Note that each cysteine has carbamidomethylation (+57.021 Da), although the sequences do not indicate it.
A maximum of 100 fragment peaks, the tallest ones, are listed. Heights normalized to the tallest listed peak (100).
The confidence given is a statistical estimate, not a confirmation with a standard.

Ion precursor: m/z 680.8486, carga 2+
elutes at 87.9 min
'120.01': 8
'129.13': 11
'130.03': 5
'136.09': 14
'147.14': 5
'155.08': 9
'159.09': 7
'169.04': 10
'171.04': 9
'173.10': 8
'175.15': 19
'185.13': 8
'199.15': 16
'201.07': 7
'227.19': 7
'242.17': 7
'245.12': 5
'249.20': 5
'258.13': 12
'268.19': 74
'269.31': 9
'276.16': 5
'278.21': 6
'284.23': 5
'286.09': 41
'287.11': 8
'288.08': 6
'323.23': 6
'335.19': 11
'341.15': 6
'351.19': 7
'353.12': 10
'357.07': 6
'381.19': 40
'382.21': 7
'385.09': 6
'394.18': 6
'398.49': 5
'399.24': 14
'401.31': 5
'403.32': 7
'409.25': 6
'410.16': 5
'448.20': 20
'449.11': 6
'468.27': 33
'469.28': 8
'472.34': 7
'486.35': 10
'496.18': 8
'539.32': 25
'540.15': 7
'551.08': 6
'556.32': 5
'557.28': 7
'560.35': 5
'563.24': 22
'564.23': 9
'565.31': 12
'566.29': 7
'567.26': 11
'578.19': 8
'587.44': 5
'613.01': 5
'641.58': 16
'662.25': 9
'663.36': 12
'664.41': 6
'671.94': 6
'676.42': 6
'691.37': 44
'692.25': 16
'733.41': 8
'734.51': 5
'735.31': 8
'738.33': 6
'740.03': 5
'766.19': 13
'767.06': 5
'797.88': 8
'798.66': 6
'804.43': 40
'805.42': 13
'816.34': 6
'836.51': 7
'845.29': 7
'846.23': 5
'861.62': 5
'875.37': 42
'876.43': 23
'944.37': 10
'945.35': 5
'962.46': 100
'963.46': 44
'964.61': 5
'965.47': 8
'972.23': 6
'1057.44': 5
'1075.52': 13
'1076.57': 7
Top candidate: (fo)-GLSLSALQDLCR, probable
Modified residues: formylation on the N-terminus | Precursor mass error: +0.7 ppm | Intensity explained: 59% | Bond coverage: 10 of 11 | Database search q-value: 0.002 | Protein's organism: Homo sapiens
Ion assignments:
171.04 a2
175.15 y1
199.15 b2
258.13 a3
268.19 b3-H2O
286.09 b3
335.19 y2
381.19 b4-H2O
399.24 b4
448.20 y3
449.11 y3 13C
468.27 b5-H2O
469.28 b5-H2O 13C
486.35 b5
539.32 b6-H2O
540.15 b6-H2O 13C
557.28 b6
563.24 y4
564.23 y4 13C
691.37 y5
692.25 y5 13C
804.43 y6
805.42 y6 13C
875.37 y7
876.43 y7 13C
962.46 y8
963.46 y8 13C
1057.44 y9-H2O
1075.52 y9
1076.57 y9 13C

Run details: The biological material was derived from Homo sapiens. Proteins were digested with trypsin. Fragment spectra were generated by HCD and measured on Orbitrap Fusion Lumos. Fragments were measured at unit resolution, so match them within 0.5 m/z.